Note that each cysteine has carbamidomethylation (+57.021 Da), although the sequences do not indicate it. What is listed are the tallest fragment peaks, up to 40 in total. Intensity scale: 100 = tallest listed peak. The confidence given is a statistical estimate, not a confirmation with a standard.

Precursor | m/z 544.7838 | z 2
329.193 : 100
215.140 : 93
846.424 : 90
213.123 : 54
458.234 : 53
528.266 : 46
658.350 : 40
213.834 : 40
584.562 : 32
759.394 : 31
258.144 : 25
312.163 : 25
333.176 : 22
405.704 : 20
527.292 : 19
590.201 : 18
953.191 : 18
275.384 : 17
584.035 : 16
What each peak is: {"y3 +PGR": 329.193, "y4 +E": 458.234, "y5 +K(lac)": 658.350, "y6 +T": 759.394, "y7 +S": 846.424, "y3-17": 312.163, "a2": 215.140, "int TK(lac)EP": 528.266}
Putative peptide: ELSTK(lac)EPGR (confidence 90%)
Modified residues: lactylation on K5 | Formula: C45H77N13O18 | Error: +1.9 ppm | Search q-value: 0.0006 | Source protein: Ataxin-2-like protein (ATXN2L, Q8WWM7) | Location: 508-516 | Neutral mass: 1087.553 Da | Residues the ladder does not order: E1-L2, P7-R9

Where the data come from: Sample: Homo sapiens. Experimental condition: strain: HepG2; material: cells; health: hepatoblastoma; genotype: SIRT1 knockout; extract: lysine lactylation peptide enrichment (pan anti-Kla). Proteins were proteolysed with trypsin. Acquired on Q Exactive HF with HCD.